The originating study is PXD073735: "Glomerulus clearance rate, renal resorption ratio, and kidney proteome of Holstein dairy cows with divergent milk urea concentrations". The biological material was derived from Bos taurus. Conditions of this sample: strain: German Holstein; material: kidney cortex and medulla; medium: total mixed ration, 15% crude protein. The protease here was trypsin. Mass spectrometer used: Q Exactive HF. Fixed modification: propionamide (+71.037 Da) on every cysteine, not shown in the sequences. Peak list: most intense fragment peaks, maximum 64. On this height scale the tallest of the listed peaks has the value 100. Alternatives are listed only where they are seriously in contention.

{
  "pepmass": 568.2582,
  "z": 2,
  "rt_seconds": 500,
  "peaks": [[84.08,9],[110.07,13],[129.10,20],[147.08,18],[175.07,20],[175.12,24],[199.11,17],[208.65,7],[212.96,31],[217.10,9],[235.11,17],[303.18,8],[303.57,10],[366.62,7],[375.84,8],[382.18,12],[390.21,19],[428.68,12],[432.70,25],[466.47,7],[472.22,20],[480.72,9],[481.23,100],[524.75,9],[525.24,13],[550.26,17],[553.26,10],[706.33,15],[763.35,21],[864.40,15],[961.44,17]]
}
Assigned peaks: y(1) = 175.12, y(2) = 303.18, y(3) = 390.21, y(4) = 553.26, y(5) = 706.33, y(6) = 763.35, y(6)^2+ = 382.18, y(7) = 864.40, y(7)^2+ = 432.70, y(8) = 961.44, y(8)^2+ = 481.23, y(9)^2+ = 524.75, b(2) = 175.07, y(8)-18^2+ = 472.22, a(2) = 147.08, int PT = 199.11, imm. H = 110.07
Shortlist:
* SSPTGH(+15.99)YSQR (prob. 90%)
Mods: oxidation on H6
Formula: C46H70N16O18
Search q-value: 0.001
Protein match: OCIA domain-containing protein 1 (Ociad1, Q5E948)
Location: 122-131
Neutral mass: 1134.502 Da
Residues whose order the peaks leave open: none